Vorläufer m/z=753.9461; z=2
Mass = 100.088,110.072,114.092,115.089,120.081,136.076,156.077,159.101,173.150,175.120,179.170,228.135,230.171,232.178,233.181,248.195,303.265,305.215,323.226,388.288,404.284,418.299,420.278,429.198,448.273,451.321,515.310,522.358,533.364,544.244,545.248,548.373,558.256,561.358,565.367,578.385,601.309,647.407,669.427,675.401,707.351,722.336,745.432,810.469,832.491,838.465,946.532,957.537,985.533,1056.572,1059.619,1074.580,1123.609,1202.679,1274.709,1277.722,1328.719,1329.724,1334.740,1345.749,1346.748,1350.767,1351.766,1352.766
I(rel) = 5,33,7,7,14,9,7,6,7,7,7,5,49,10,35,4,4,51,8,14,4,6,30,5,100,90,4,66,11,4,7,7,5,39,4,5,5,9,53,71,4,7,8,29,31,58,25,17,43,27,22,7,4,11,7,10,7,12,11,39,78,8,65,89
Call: [TMTpro]-E[Methyl]LNYFAK[TMTpro] (high, 90%)
Modifications: a TMTpro tag on the N-terminus, methylation on E1 and a TMTpro tag on K7 | Elemental formula: C59[13C]14H113N11[15N]4O18 | Error: +2.5 ppm | Matched intensity: 56% | Source protein: Phosphoglycerate kinase 1 (PGK1, P00558) | Organism: Homo sapiens | Precursor neutral mass: 1505.878 Da
Marked peaks: 451.32 (y1), 522.36 (y2), 669.43 (y3), 832.49 (y4), 946.53 (y5), 1059.62 (y6), 448.27 (b1), 561.36 (b2), 675.40 (b3), 838.47 (b4), 985.53 (b5), 1056.57 (b6), 420.28 (a1), 533.36 (a2), 647.41 (a3), 810.47 (a4), 957.54 (a5), 745.43 (precursor-17^2), 228.14 (int(LN)), 120.08 (imm F), 136.08 (imm Y), 305.22 (intact tag)

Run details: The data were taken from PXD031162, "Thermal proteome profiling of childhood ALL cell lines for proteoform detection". Sampled organism(s): Homo sapiens. Recorded for this sample: material: cells; health: childhood B cell precursor acute lymphoblastic leukemia; extract: soluble protein after heat treatment; fraction: 55. The digesting enzyme was trypsin. Spectra were recorded on Q Exactive HF using HCD fragmentation.